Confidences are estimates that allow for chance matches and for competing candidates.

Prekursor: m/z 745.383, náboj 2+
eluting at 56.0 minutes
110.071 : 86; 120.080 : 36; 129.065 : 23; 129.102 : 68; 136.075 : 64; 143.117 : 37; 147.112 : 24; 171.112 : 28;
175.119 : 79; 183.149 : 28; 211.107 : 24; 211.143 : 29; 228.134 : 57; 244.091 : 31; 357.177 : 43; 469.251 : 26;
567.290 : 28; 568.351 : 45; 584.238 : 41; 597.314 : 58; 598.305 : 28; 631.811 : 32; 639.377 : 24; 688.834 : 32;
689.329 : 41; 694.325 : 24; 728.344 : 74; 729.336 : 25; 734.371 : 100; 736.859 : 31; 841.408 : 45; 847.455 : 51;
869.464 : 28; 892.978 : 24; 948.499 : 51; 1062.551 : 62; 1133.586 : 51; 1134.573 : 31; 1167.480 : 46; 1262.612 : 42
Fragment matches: y1 = 175.119; y3 = 469.251; y4 = 597.314; y5 = 734.371; y6 = 847.455; y7 = 948.499; y8 = 1062.551; y9 = 1133.586; y9^2 = 567.290; y10 = 1262.612; y10^2 = 631.811; y11^2 = 688.834; b2 = 228.134; b3 = 357.177; b2-NH3 = 211.107; prec-NH3^2 = 736.859; int. NE = 244.091; imm(H) = 110.071; imm(F) = 120.080; y11^2 13C = 689.329
Best hit: LNEANTLHQFFR
Probability correct: 0.99
Explained intensity: 57% | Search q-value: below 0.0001

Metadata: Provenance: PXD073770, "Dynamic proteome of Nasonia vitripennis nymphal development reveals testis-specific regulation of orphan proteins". The sample material stems from Nasonia vitripennis. Tissues crushed in liquid nitrogen, lysed in PBS with 0.1% SDS and protease inhibitors; 15 µg short-run SDS-PAGE, single band in-gel reduced, alkylated, trypsin-digested; label-free nanoLC-MS/MS on Q Exactive HF. Proteins were subjected to digestion with trypsin. Source instrument: Q Exactive HF.